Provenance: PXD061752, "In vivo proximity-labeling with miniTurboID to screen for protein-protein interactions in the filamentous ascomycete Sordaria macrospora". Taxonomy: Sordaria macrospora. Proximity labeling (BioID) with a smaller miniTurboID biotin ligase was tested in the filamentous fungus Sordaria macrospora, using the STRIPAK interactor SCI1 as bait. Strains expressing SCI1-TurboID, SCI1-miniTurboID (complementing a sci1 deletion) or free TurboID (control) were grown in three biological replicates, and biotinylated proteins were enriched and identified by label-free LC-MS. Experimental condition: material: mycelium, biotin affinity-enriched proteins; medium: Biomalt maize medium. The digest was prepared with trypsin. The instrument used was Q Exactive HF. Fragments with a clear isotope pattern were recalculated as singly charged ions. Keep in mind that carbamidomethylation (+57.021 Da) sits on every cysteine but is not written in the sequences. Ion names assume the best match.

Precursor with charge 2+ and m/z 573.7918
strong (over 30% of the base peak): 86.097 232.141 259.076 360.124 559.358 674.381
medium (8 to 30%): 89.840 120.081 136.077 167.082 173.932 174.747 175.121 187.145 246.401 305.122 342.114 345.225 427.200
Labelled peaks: 175.121 [y1+], 232.141 [y2+], 345.225 [y3+], 559.358 [y5+], 674.381 [y6+], 259.076 [b2+], 360.124 [b3+], 342.114 [b3-H2O+], 86.097 [imm. L/I]
Candidate: (pyro)-QM(ox)TIDTLLGR
Est. probability: 90%
Formula: C48H83N13O17S
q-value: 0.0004
Observed mass: 1145.569 Da